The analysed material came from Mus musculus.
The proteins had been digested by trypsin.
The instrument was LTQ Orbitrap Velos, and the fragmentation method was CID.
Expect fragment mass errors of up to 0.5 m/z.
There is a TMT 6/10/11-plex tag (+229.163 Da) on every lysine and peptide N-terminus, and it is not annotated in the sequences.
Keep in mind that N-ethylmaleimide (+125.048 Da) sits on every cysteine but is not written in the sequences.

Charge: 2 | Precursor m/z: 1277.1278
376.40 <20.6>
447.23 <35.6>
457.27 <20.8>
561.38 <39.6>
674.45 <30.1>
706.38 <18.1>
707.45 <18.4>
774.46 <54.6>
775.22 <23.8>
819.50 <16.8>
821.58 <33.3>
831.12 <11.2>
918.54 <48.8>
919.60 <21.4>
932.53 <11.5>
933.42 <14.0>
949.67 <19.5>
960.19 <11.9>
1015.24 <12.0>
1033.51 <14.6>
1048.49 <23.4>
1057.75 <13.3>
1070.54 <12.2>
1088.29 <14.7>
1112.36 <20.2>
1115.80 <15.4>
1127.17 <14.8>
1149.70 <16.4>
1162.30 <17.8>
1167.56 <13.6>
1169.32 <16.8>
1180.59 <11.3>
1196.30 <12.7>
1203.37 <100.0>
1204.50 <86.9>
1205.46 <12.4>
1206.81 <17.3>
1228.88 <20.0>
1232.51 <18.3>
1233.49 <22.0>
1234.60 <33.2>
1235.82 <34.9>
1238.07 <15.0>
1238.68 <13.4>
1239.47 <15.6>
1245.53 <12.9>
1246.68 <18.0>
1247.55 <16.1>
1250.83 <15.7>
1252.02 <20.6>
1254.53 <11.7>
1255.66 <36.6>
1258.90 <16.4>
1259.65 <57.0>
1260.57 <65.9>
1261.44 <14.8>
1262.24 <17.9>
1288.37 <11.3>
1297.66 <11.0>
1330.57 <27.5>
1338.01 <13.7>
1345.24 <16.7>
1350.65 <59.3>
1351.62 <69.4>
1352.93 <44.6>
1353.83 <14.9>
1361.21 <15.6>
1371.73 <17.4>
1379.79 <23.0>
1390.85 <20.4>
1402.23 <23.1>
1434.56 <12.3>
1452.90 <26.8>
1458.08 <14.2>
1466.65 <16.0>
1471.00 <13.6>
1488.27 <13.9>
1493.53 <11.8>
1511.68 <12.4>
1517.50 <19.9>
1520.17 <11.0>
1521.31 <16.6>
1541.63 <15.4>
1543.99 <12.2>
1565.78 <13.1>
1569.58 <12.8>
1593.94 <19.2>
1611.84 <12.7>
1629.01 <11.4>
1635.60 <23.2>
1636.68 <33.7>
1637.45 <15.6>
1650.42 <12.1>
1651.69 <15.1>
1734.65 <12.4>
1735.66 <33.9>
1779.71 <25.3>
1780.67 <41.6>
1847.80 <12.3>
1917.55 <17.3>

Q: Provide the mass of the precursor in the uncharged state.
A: 2552.241 Da = 2 × (m/z − 1.00728).

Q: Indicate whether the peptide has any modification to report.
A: No modification to report.

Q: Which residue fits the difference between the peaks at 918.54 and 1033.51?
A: A residue mass of 115.03, that of aspartate (D), matches the observed gap of 114.97.

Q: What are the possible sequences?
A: {"EGGWDSVQDWMDVLSGGEK": "confident"}

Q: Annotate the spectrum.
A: {"376.40": "y1", "706.38": "y5", "774.46": "b5", "819.50": "y6", "918.54": "y7", "919.60": "y7 iso1", "932.53": "a7", "1033.51": "y8", "1070.54": "b8-H2O", "1088.29": "b8", "1203.37": "b9", "1204.50": "b9 iso1", "1350.65": "y10", "1635.60": "b12", "1734.65": "b13", "1779.71": "y14", "1847.80": "b14"}

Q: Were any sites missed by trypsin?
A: No missed sites.

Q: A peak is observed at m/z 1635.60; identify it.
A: The annotation at m/z 1635.60 is b12, which stands for the first 12 residues (EGGWDSVQDWMD), charge 1+.

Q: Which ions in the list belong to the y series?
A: y1, y5, y6, y7, y8, y10 and y14.